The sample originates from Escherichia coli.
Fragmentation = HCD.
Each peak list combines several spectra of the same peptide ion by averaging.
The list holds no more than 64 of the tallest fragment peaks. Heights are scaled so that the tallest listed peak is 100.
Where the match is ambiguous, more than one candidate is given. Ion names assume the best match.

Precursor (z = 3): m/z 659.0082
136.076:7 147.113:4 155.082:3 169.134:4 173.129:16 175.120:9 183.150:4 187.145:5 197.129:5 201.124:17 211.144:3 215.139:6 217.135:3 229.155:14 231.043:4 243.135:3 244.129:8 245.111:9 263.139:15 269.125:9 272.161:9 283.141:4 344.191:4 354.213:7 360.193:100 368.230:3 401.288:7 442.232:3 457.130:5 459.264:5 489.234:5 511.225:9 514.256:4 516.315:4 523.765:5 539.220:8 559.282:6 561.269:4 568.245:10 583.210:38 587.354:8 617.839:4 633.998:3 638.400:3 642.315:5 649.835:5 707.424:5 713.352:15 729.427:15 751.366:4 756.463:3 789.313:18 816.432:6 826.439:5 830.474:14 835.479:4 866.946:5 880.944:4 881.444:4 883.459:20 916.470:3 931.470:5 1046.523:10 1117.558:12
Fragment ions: y1+ +R (175.12), y3+ +IL (401.29), y4+ +D (516.32), y5+ +A (587.35), y7+ +AA (729.43), y8+ +T (830.47), y14++ (880.94), y15++ +T (931.47), b2+ +LT (215.14), b3+ +G (272.16), b6+ +RPI (638.40), b2-H2O+ (197.13), a2+ (187.15), y14++ isotope (881.44)
Proposed peptide: LTGRPIC[Glutathione]VTAAADILR
Match probability: 99%
Alternative assignments: -
Elemental formula: C82H143N25O27S2
Protein match: PhoH-like protein (ybeZ, P0A9K3)
Protein positions: 49-64
Protein's organism: Escherichia coli
Order not shown by the fragments: R4-I6, C7-V8